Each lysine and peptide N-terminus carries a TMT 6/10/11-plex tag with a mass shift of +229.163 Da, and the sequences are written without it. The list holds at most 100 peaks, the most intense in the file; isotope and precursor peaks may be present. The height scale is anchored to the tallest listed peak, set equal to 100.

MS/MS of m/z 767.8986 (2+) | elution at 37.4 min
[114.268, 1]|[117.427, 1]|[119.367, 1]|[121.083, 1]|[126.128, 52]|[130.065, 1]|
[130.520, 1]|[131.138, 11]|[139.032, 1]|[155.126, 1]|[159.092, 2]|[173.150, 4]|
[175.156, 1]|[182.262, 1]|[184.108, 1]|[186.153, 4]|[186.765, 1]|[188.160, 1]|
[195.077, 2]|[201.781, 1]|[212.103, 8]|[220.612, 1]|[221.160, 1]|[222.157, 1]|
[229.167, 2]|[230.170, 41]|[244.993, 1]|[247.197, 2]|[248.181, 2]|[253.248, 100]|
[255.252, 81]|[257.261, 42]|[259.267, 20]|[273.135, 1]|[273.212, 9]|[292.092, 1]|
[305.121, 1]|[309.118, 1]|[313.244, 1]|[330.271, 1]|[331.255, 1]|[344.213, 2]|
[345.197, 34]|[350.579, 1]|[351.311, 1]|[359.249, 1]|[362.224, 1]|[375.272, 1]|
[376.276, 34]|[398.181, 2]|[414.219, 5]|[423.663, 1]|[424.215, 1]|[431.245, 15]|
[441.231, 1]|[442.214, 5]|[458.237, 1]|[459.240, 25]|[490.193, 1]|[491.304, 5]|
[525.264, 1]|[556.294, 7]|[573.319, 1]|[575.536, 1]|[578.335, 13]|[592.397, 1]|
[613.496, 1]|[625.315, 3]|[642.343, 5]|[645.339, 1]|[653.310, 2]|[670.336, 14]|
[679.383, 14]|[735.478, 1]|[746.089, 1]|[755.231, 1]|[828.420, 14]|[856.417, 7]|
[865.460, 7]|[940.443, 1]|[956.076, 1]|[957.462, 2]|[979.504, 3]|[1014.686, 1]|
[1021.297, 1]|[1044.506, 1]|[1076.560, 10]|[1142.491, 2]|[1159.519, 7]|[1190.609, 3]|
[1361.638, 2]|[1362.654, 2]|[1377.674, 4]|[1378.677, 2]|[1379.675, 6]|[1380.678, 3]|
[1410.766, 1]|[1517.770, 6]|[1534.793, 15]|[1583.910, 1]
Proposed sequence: DNPNWTSDK
ID confidence: high, 99%
Mods: only the fixed ones; Chemical formula: C61[13C]8H105N15[15N]2O22; Monoisotopic mass: 1533.7829 Da; Matched intensity: 50%; Order not shown by the fragments: none
Fragment annotation:
reporter ion 126.128
reporter ion 131.138
immonium W 159.092
cleaved tag 230.170
b1 345.197
y1-NH3 359.249
y1 376.276
int. PNW 398.181
a2 431.245
b2-H2O 441.231
b2-NH3 442.214
b2 459.240
int. WTSD 490.193
y2 491.304
b3 556.294
y3 578.335
a4 642.343
b4-NH3 653.310
b4 670.336
y4 679.383
a5 828.420
b5 856.417
y5 865.460
b6-NH3 940.443
b6 957.462
y6 979.504
y7 1076.560
b8-NH3 1142.491
b8 1159.519
y8 1190.609
precursor 1534.793

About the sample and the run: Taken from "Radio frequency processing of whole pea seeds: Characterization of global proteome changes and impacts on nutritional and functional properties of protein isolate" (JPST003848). The biological source of the sample is Lathyrus oleraceus subsp. oleraceus. Sample details: material: seed protein isolate. Enzymatic digestion was performed using trypsin. Instrument used: Q Exactive.